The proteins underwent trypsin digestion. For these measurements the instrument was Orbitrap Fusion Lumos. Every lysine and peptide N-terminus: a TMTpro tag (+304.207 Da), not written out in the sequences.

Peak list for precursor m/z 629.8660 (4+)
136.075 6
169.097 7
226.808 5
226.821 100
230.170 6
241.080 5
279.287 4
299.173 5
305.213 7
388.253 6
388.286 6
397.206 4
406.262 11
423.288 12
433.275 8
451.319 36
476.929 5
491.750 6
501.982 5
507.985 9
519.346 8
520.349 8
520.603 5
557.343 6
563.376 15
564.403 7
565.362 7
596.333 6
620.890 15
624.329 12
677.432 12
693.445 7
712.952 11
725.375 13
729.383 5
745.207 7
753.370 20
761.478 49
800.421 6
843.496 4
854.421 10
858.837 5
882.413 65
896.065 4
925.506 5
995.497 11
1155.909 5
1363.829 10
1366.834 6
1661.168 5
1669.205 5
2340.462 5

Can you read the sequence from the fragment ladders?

Precursor (4+) at m/z 629.8660: neutral mass 2515.435 Da.

y series, C-terminal residue first, counted from water plus a proton (19.018):
y1 451.319: +432.301 = K(+304.21)
y2 564.403: +113.084 = L/I
y3 693.445: +129.042 = E
Last y ion to whole peptide (MH+): 1823.00 = an open gap

b series, reading in from the N-terminus, initial value a proton (1.007):
b1 406.262: +405.255 = T with the terminal +304.21
b 624.329: +218.067 = perhaps A + M(+15.99), or M + S (order unknown)
b 753.370: +129.041 = E
b 882.413: +129.043 = E
b 995.497: +113.084 = L/I

From b 995.497, y 693.445 and the neutral mass: 828.51 = an open gap

Sequence with mass gaps: T<gap 218.067>EEL<gap 828.51>ELK. L stands for leucine or isoleucine, which have the same mass.

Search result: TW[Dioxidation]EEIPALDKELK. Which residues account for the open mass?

Gap 218.067 -> W[Dioxidation] (218.069)
Gap 828.51 -> PALDK[TMTpro] (828.503)
Peptide mass: 2515.436 Da (calculated).

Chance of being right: 0.90
Matched peaks:
mz,ion
451.32,y1
564.40,y2
693.45,y3
563.38,y4++
620.89,y5++
677.43,y6++
712.95,y7++
761.48,y8++
507.99,y8+++
406.26,b1
624.33,b2
753.37,b3
882.41,b4
995.50,b5
596.33,a2
725.38,a3
854.42,a4
169.10,PA internal
397.21,PALD internal
305.21,intact tag